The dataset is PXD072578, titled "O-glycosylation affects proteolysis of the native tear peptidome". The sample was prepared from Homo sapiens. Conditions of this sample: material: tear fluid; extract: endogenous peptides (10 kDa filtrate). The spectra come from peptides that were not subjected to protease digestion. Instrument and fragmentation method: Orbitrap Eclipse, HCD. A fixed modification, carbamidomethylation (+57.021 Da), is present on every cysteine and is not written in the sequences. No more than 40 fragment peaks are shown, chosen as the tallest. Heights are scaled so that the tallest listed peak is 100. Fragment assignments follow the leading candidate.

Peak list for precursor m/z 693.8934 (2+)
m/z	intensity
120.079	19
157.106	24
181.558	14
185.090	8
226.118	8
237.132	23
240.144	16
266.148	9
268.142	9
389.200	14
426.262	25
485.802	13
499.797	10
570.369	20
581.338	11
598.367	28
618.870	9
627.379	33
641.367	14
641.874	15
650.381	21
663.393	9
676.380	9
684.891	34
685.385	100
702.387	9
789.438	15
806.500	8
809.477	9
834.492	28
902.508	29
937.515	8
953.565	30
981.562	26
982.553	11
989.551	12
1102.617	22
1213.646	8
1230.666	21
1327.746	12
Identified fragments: y4 389.200; y7 789.438; y8 902.508; y9 989.551; y10 1102.617; y11 1230.666; b5 598.367; b7(2+) 426.262; b8(2+) 499.797; b11(2+) 641.367; y11-NH3 1213.646; b2-NH3 268.142; b5-NH3 581.338; b7-NH3 834.492; b8-NH3 981.562; a5 570.369; prec-H2O(2+) 684.891; prec-NH3(2+) 685.385; int. PS 185.090; F immonium 120.079; b11(2+)+i 641.874
Best candidate: RQLSLPRFPSVS (firm)
Modified residues: none
Chemical formula: C62H103N19O17
Calculated mass: 1385.7779 Da
Precursor mass error: -4.1 ppm
Cleavages seen: 8 of 11
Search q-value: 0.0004
Protein match: Proline-rich protein 4 (PRR4, Q16378)
Taxon: Homo sapiens
Measured neutral mass: 1385.772 Da
Order not fixed by the main ion series: P6-R7, P9-V11